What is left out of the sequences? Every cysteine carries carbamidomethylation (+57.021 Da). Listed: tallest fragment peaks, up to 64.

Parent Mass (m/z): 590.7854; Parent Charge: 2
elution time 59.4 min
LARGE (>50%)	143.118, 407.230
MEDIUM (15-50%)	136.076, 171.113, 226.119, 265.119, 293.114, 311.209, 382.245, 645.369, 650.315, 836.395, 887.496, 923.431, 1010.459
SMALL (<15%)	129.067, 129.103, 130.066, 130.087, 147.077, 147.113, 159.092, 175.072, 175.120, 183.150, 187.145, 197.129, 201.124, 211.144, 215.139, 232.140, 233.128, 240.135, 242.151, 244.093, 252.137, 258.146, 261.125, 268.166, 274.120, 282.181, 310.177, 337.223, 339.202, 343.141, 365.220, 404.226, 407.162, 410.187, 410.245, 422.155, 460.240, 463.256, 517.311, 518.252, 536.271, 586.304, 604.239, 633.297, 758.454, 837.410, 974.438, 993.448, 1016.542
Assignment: GLSSWNEPYK
Conf.: 0.99
Monoisotopic mass: 1179.5560 Da | Precursor mass error: +0.2 ppm | Bonds covered: 8 of 9 | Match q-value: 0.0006 | Stretches of unproven order: G1-L2
Fragment assignments:
129.103	y1-H2O
130.087	y1-NH3
136.076	Imm-Y
143.118	a2
147.077	SS-CO internal
147.113	y1
159.092	Imm-W
171.113	b2
175.072	SS internal
201.124	LS internal
233.128	PY-CO internal
240.135	b3-H2O
244.093	NE internal
258.146	b3
261.125	PY internal
274.120	SW internal
310.177	y2
407.230	y3
410.187	y6-NH3 2+
536.271	y4
650.315	y5
836.395	y6
923.431	y7
1010.459	y8
Likely co-fragmented peptide: YEELQITAGR, charge 2, m/z 590.31; its peaks: y1 175.120, y2 232.140, b2 293.114, y4 404.226, b3 422.155, y5 517.311, y6 645.369, y7 758.454, y8 887.496, y9 1016.542

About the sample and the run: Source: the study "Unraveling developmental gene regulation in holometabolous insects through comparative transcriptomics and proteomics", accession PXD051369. Origin (species): Bombyx mori. Recorded for this sample: material: whole animal; time: pupa, day 3 post-pupation; stage: pupa. Proteolysis: trypsin. Fragment spectra were generated by HCD and measured on Orbitrap Exploris 480.